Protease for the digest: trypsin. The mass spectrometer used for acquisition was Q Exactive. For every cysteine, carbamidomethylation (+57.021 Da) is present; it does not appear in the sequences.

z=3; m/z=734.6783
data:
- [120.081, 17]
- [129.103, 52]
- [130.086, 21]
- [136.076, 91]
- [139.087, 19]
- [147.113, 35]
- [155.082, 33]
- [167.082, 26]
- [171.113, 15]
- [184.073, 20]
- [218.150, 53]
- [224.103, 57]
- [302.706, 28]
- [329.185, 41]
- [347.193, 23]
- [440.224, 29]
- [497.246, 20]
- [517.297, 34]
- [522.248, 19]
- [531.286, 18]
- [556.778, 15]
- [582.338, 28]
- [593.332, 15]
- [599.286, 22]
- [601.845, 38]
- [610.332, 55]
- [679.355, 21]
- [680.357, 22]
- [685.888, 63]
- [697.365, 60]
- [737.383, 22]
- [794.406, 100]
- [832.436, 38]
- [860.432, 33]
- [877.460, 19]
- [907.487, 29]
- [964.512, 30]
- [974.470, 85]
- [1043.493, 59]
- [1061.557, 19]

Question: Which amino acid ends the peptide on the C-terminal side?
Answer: Residue: lysine (K).

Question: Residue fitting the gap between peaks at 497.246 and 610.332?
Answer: A residue mass of 113.084, that of leucine or isoleucine (L/I), matches the observed gap of 113.086.

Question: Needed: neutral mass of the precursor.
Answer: The calculation (m/z − 1.00728) × 3 returns 2201.013 Da.

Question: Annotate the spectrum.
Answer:
129.103: y1-H2O
130.086: y1-NH3
136.076: imm(Y)
147.113: y1
155.082: int GP
171.113: int GL
218.150: y2
329.185: y3-H2O
347.193: y3
440.224: b4
497.246: b5
517.297: y5
522.248: b10-H3PO4^2+
531.286: y11^2+
582.338: a6
599.286: b12-H3PO4^2+
610.332: b6
679.355: b7-H2O
680.357: y6
697.365: b7
737.383: y7
794.406: y8
832.436: a8
860.432: b8
907.487: y9
964.512: y10
974.470: b9
1043.493: b10-H3PO4
1061.557: y11

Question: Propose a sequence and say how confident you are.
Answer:
1. RGPEGLSYNS(+79.97)PGLGGYGLEAK - 0.99

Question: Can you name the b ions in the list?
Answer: b4, b5, b6, b7, b8 and b9.